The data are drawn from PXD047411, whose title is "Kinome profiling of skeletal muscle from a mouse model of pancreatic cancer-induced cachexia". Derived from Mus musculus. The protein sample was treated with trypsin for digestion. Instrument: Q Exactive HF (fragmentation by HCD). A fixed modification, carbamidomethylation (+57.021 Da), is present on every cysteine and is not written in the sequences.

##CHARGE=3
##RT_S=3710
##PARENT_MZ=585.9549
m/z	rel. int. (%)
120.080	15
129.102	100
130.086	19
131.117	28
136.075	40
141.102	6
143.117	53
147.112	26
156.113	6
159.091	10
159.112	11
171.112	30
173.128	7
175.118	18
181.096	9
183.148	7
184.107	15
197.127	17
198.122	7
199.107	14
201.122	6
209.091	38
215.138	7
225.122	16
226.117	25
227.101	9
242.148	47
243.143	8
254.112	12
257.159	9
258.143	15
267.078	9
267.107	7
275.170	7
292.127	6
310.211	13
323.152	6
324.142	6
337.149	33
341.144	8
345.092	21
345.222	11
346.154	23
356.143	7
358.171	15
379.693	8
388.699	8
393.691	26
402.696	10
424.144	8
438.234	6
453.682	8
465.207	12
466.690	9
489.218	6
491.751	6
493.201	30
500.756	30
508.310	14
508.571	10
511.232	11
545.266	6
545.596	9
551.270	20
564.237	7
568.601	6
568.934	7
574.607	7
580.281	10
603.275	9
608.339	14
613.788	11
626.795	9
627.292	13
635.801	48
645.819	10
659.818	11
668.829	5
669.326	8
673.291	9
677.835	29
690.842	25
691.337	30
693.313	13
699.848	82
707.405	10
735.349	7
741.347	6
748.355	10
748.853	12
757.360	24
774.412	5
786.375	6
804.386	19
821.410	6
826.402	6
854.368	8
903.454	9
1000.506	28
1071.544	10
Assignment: NKDPLNETVVGLYQK and a calcium ion in place of two protons (+37.947 Da), position not fixed by the fragments [very likely, 90%]
Interpreted peaks:
147.11,y1
275.17,y2
438.23,y3
608.34,y5
707.41,y6
699.85,y12²⁺
757.36,y13²⁺
821.41,y14²⁺
243.14,b2
358.17,b3
603.28,b11²⁺
659.82,b12²⁺
741.35,b13²⁺
129.10,y1-H2O
130.09,y1-NH3
257.16,y2-H2O
258.14,y2-NH3
690.84,y12-H2O²⁺
691.34,y12-NH3²⁺
748.36,y13-H2O²⁺
748.85,y13-NH3²⁺
226.12,b2-NH3
341.14,b3-NH3
466.69,b8-H2O²⁺
580.28,parent-NH3³⁺
136.08,imm. Y